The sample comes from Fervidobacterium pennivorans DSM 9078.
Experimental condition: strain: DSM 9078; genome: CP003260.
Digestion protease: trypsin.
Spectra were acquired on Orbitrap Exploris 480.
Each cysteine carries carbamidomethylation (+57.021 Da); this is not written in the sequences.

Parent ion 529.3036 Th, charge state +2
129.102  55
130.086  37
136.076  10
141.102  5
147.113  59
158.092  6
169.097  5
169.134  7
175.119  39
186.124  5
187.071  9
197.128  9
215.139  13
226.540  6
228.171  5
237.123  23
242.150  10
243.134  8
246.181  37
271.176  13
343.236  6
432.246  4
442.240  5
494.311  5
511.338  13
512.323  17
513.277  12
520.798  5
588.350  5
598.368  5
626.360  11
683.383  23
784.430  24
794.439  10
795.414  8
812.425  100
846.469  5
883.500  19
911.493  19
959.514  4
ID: RVGEALGEVK 99%
Monoisotopic mass: 1056.5928 Da
Precursor error: -0.1 ppm
Intensity explained: 66%
Bond coverage: 6 of 9
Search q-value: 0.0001
From protein: Zn-dependent protease-like protein (Ferpe_1909, H9UEL5)
Protein positions: 84-93
Taxon: Fervidobacterium pennivorans
Measured neutral mass: 1056.593 Da
Residues whose order the peaks leave open: R1-E4
Fragment matches: 129.102 (y1-H2O), 130.086 (y1-NH3), 147.113 (y1), 187.071 (int. GE), 228.171 (y2-H2O), 242.150 (int. ALG), 246.181 (y2), 432.246 (y4), 442.240 (b4), 513.277 (b5), 598.368 (a6), 626.360 (b6), 683.383 (b7), 784.430 (a8), 812.425 (b8), 883.500 (a9), 911.493 (b9)